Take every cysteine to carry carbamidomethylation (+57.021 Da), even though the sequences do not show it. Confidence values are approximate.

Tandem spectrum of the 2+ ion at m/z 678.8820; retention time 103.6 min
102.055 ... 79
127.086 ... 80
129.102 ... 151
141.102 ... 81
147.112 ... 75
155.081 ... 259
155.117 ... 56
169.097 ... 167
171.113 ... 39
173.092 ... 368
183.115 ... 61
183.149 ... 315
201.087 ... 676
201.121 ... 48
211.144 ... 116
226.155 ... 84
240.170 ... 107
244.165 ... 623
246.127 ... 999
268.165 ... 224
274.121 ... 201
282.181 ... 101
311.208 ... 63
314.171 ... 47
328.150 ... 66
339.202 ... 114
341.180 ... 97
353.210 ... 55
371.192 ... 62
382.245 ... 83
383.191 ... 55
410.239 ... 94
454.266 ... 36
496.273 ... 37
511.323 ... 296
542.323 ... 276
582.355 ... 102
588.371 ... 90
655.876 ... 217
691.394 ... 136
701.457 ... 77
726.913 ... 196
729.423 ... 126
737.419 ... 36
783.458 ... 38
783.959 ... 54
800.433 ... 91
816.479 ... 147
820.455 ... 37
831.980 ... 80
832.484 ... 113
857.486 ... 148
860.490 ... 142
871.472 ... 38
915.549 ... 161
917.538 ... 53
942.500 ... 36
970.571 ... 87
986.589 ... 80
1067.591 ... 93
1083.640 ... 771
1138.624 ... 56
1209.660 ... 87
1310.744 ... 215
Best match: CIPAVDIGALTVK 50% / CIPAVDLGALTVK 50%
I/L variants: identical fragment masses.
Precursor neutral mass: 1355.749 Da
Labelled peaks, taking the likeliest candidate: 246.127 (a2), 1083.640 (y11), 542.323 (y11 2+), 268.165 (int(PAV)), 274.121 (b2), 915.549 (y9), 129.102 (y1-H2O), 816.479 (y8), 282.181 (int(IPA)), 588.371 (y6), 986.589 (y10), 701.457 (y7), 147.112 (y1), 383.191 (int(PAVD)), 496.273 (int(PAVDI))
Probably mixed in: AEIGPIAAPDKIQFAPGLPK (3+), giving 201.087 (b2), 244.165 (y2), 314.171 (b3), 371.192 (b4), 511.323 (y5), 729.423 (y7), 820.455 (b9), 857.486 (y8), 970.571 (y9), 1310.744 (y12)

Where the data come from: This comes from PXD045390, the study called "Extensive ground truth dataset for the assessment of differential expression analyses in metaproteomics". The digest was prepared with trypsin. Fragmentation: HCD; instrument: Orbitrap Exploris 480.